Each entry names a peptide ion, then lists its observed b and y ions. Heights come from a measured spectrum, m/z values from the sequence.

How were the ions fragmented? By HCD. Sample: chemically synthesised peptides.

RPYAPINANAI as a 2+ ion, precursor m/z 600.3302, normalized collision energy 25
[
    534.783 100 b10++
    499.264 55 b9++
    997.521 51 b9
    698.398 49 b6
    883.478 49 b8
    812.441 48 b7
    442.243 44 b8++
    488.262 42 b4
    203.139 29 y2
    406.724 26 b7++
    132.102 13 y1
    317.182 11 y3
    1068.558 10 b10
    712.399 9 y7
    254.161 7 b2
    417.224 6 b3
    293.161 5 b5++
]

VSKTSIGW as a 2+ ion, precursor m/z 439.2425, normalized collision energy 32
[
    778.409 100 y7
    262.119 87 y2
    205.097 63 y1
    691.377 39 y6
    187.108 13 b2
    673.388 11 b7
    416.250 9 b4
    503.282 9 b5
    616.366 9 b6
    563.282 6 y5
    315.203 5 b3
    375.203 5 y3
]

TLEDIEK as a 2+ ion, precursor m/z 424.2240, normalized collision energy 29
[
    633.309 100 y5
    147.113 32 y1
    215.139 26 b2
    746.393 20 y6
    276.155 17 y2
    504.266 15 y4
    389.239 14 y3
    373.700 5 y6++
    459.209 2 b4
]

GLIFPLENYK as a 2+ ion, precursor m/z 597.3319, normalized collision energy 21
[
    763.398 100 y6
    284.197 67 b3
    910.467 56 y7
    455.737 29 y7++
    431.265 18 b4
    382.203 16 y6++
    512.279 13 y8++
    171.113 11 b2
    1023.551 8 y8
    424.219 2 y3
    553.262 2 y4
    666.346 2 y5
    528.318 1 b5
]

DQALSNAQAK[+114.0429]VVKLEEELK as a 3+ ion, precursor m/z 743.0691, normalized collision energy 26
[
    900.497 100 y15++
    992.557 82 y17++
    315.130 57 b3
    244.093 55 b2
    957.039 54 y16++
    856.981 23 y14++
    799.959 14 y13++
    428.214 11 b4
    260.197 6 y2
    734.399 6 b13++
    764.441 6 y12++
    919.984 5 b16++
    147.113 3 y1
    515.246 3 b5
    700.411 3 y11++
    760.409 3 y6
    888.504 3 y7
    987.572 3 y8
    389.239 2 y3
    518.282 2 y4
    647.325 2 y5
    664.893 2 y10++
    1086.641 2 y9
    543.824 1 y9++
    1399.816 1 y11
]

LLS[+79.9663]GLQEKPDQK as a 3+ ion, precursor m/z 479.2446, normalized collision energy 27
[
    605.279 100 y10++
    275.171 55 y2
    487.251 52 y4
    227.175 41 b2
    147.113 33 y1
    521.780 21 y9++
    744.389 20 y6
    615.346 18 y5
    661.821 18 y11++
    581.281 16 b10++
    872.447 15 y7
    436.727 11 y7++
    493.269 10 y8++
    394.174 8 b3
]

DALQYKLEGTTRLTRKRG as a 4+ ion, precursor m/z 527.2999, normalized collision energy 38
[
    560.329 100 y14+++
    694.410 80 y12++
    187.071 62 b2
    505.974 56 y13+++
    637.868 41 y11++
    573.347 35 y10++
    463.276 30 y12+++
    603.015 30 y15+++
    758.458 27 y13++
    382.567 24 y10+++
    640.709 23 y16+++
    300.155 20 b3
    839.989 20 y14++
    296.195 12 y7+++
    664.388 9 y17+++
    425.581 8 y11+++
    360.235 6 y3
    309.196 3 y5++
]